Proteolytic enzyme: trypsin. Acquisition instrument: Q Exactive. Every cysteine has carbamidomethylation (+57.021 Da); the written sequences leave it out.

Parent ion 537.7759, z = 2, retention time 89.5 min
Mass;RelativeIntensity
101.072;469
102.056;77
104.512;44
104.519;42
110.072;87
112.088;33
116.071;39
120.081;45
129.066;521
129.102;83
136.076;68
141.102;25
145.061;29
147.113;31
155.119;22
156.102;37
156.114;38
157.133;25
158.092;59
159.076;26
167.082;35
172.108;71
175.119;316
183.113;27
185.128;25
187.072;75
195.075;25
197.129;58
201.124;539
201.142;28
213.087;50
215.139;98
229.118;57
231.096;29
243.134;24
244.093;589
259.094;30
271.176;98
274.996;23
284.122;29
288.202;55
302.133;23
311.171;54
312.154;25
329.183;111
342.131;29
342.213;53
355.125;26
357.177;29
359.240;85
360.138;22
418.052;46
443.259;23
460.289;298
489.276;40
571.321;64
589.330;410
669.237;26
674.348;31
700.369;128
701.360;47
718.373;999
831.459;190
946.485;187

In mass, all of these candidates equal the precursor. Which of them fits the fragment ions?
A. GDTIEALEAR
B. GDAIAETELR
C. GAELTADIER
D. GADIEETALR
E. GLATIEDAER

(D)
Matching the b and y ions to the spectrum gives 1 for A, 6 for B, 3 for C, 11 for D and 1 for E.

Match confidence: near certain
Fragment ions:
718.373  y6
244.093  b3
201.124  internal-DI-CO
129.066  b2
101.072  a2
589.330  y5
175.119  y1
460.289  y4
831.459  y7
946.485  y8
700.369  y6-H2O
329.183  a4
215.139  internal-IE-CO
271.176  y2-NH3
359.240  y3
102.056  Imm-E
187.072  internal-AD
571.321  y5-H2O
158.092  y1-NH3
229.118  internal-DI
288.202  y2
342.213  y3-NH3
213.087  internal-ET-H2O
112.088  Imm-R-NH3
259.094  internal-EE
342.131  internal-EET-H2O
231.096  internal-ET
284.122  internal-ETA-H2O
357.177  b4
159.076  internal-AD-CO
157.133  internal-AL-CO
185.128  internal-AL
243.134  internal-IE
302.133  internal-ETA
443.259  y4-NH3
360.138  internal-EET